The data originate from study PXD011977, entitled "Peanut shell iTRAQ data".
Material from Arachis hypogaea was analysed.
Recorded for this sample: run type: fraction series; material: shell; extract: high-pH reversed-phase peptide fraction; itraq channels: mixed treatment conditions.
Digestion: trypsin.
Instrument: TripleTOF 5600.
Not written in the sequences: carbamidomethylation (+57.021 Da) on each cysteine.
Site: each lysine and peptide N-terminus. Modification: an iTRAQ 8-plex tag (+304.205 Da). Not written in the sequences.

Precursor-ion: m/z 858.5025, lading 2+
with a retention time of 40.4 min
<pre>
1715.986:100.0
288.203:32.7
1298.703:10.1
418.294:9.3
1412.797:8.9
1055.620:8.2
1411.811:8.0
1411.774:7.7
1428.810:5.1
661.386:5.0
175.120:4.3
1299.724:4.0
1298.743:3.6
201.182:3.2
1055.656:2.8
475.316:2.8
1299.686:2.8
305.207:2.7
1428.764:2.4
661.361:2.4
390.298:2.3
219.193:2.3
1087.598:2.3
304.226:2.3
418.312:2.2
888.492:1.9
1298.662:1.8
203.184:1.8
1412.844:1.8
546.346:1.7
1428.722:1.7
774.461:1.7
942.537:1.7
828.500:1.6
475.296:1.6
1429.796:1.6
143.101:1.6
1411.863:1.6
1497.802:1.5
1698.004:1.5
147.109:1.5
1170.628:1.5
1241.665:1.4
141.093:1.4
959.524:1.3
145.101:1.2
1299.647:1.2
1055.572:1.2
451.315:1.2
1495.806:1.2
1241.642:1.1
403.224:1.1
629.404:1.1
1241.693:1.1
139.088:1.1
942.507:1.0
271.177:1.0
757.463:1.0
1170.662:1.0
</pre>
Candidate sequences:
* LGADLNAQLLDIR [99%]
Mods: only the fixed ones
Elemental formula: C68[13C]7H130N21[15N]O23
Error: +1.2 ppm
Explained intensity: 72%
Cleavages seen: 11 of 12
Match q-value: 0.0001
Precursor neutral mass: 1714.990 Da
Residues the ladder does not order: none
Peak labels:
y1: 175.12
y2: 288.20
y3: 403.22
y5: 629.40
y6: 757.46
y7: 828.50
y8: 942.54
y9: 1055.62
y10: 1170.66
y11: 1241.69
y12: 1298.70
b1: 418.29
b2: 475.32
b3: 546.35
b4: 661.39
b5: 774.46
b6: 888.49
b8: 1087.60
b11: 1428.81
y2-NH3: 271.18
b7-NH3: 942.51
b11-NH3: 1411.77
a1: 390.30
prec: 1715.99